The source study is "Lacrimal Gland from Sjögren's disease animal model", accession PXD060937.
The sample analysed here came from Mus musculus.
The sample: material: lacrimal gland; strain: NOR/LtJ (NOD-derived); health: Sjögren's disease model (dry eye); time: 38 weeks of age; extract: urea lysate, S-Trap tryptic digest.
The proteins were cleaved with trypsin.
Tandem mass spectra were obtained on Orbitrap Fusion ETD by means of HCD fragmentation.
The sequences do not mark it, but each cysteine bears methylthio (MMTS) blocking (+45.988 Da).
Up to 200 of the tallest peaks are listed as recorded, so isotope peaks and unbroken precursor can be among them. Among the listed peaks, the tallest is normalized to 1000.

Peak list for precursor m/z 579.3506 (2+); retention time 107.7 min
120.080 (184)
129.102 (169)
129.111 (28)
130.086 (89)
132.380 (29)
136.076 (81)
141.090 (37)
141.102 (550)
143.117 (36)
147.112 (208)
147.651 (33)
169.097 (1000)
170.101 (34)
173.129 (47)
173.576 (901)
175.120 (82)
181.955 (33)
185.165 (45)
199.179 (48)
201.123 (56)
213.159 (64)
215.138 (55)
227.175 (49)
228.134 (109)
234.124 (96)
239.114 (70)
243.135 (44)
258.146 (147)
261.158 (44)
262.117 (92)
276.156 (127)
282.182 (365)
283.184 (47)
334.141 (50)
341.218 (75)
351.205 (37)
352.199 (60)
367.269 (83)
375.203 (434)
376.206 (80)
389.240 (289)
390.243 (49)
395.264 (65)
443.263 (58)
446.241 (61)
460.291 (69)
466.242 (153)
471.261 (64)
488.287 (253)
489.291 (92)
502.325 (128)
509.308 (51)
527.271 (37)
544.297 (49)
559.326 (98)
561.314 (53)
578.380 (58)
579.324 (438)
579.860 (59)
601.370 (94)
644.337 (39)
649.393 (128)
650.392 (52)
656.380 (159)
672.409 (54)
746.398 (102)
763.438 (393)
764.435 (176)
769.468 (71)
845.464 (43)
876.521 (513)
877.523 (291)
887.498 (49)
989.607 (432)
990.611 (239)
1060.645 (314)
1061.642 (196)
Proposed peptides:
1. PAIINFILEK | 99%
Molecular formula: C56H92N12O14 | Calculated monoisotopic mass: 1156.6856 Da | Mass error: +0.9 ppm | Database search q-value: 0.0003 | Protein: Lipase (Lipo1, F6WYC8) | Species: Mus musculus
Peak labels: F immonium at 120.08, y1-H2O at 129.10, y1-NH3 at 130.09, a2 at 141.10, y1 at 147.11, b2 at 169.10, b2 iso1 at 170.10, int II-CO at 199.18, int LE-CO at 215.14, int II at 227.18, int IN at 228.13, int NF-CO at 234.12, int LE at 243.14, y2-H2O at 258.15, int FI at 261.16, int NF at 262.12, y2 at 276.16, b3 at 282.18, b3 iso1 at 283.18, int IIN at 341.22, a4 at 367.27, int INF at 375.20, int INF iso1 at 376.21, y3 at 389.24, y3 iso1 at 390.24, b4 at 395.26, int IINF at 488.29, int IINF iso1 at 489.29, y4 at 502.33, b5 at 509.31, y5 at 649.39, y5 iso1 at 650.39, b6 at 656.38, y6 at 763.44, y6 iso1 at 764.44, b7 at 769.47, y7 at 876.52, y7 iso1 at 877.52, y8 at 989.61, y8 iso1 at 990.61, y9 at 1060.65, y9 iso1 at 1061.64